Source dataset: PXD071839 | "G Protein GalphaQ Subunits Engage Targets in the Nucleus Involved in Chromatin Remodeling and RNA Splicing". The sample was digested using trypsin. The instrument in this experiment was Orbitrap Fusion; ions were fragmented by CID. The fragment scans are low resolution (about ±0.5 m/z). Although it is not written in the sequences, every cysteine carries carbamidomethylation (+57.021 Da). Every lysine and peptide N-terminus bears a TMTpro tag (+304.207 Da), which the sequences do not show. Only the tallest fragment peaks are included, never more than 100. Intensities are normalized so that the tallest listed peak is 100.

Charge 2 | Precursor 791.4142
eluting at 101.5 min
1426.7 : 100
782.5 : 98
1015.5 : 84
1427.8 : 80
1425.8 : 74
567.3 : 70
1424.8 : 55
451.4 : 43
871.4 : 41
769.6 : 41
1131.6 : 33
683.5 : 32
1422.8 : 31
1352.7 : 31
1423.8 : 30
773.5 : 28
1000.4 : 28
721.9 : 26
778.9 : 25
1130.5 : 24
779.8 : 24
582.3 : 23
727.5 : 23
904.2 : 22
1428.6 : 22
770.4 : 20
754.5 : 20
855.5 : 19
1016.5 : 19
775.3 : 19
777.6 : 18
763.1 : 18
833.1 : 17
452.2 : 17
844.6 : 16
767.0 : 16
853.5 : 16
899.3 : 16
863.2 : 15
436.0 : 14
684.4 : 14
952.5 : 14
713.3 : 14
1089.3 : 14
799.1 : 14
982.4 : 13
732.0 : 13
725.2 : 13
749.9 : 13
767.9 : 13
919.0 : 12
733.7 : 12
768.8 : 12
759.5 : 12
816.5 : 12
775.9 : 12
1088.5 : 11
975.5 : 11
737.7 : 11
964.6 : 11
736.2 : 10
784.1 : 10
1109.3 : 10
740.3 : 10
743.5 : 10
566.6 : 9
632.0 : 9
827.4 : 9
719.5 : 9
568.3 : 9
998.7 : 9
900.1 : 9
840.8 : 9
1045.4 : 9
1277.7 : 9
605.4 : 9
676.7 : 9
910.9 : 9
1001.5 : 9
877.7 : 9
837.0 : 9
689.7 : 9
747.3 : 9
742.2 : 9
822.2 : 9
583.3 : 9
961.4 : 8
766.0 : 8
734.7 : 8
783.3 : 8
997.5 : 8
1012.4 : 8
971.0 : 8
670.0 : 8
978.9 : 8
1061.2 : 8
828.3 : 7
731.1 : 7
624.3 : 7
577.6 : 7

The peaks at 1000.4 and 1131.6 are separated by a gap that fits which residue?
The interval measures 131.2 and matches methionine (M), residue mass 131.0.

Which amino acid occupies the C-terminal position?
K, that is, lysine.

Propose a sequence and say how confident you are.
- FDCTATMK 99%

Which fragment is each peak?
451.4 y1 | 567.3 b2 | 568.3 b2 isotope | 582.3 y2 | 583.3 y2 isotope | 683.5 y3 | 684.4 y3 isotope | 754.5 y4 | 782.5 precursor-H2O^2 | 855.5 y5 | 1000.4 b6 | 1001.5 b6 isotope | 1015.5 y6 | 1016.5 y6 isotope | 1130.5 y7 | 1131.6 b7

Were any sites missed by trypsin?
It has none.